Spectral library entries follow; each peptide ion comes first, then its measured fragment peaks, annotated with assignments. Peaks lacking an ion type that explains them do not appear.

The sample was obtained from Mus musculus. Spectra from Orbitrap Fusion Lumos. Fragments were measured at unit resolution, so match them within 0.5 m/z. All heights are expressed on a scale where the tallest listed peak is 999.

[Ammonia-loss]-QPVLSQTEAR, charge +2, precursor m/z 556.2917
175.15 447 y1
181.16 281 a2
209.10 221 b2
246.10 334 y2
280.15 226 a3
393.25 209 a4
476.20 393 y4
586.24 153 y5-H2O
604.26 359 y5
691.25 999 y6
692.29 234 y6+i
804.27 313 y7
903.51 157 y8
Estimated probability: 0.99

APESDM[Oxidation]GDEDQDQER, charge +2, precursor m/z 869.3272
141.14 791 a2
169.11 656 b2
175.11 620 y1
298.19 219 b3
385.12 98 b4
415.21 152 y3-NH3
432.24 999 y3
433.18 178 y3+i
547.31 214 y4
658.29 294 y5-NH3
675.32 698 y5
676.30 216 y5+i
790.39 419 y6
834.13 164 y14^2
901.37 130 y7-H2O
919.37 683 y7
920.28 302 y7+i
1034.37 278 y8
1091.49 741 y9
1092.49 198 y9+i
1238.51 117 y10
1289.50 243 b12-NH3
1290.49 118 b12-NH3+i
1440.60 103 y12
Estimated probability: 0.99

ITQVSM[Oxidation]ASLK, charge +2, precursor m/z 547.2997
129.12 999 y1-H2O
147.15 911 y1
187.17 997 a2
197.17 424 b2-H2O
215.13 760 b2
260.17 276 y2
325.17 319 b3-H2O
347.26 319 y3
418.24 287 y4
538.54 451 prec-H2O^2
652.35 731 y6
751.38 601 y7
817.32 271 b8-NH3
980.52 300 y9
Estimated probability: 0.99

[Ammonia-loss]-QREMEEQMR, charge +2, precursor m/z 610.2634
158.09 327 y1-NH3
175.13 999 y1
240.22 403 a2
251.15 488 b2-NH3
268.20 475 b2
289.17 258 y2-NH3
306.23 265 y2
369.24 236 a3
380.14 683 b3-NH3
434.18 536 y3
435.30 206 y3+i
528.21 289 b4
563.30 663 y4
564.34 298 y4+i
629.30 239 a5
657.28 533 b5
674.29 198 y5-H2O
692.32 671 y5
758.31 284 a6
786.35 564 b6
787.38 283 b6+i
823.38 502 y6
914.38 423 b7
915.34 194 b7+i
952.37 444 y7
953.42 201 y7+i
1017.39 233 a8
Estimated probability: 0.99

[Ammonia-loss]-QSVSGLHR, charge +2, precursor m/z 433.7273
171.15 86 a2
175.15 648 y1
181.13 65 b2-H2O
199.08 74 b2
241.82 191 y4^2
270.15 99 a3
280.12 85 b3-H2O
285.26 178 y5^2
294.19 97 y2-H2O
295.14 186 y2-NH3
312.20 381 y2
367.23 142 b4-H2O
482.30 532 y4
483.32 119 y4+i
552.29 100 y5-NH3
569.28 999 y5
570.32 216 y5+i
Estimated probability: 0.99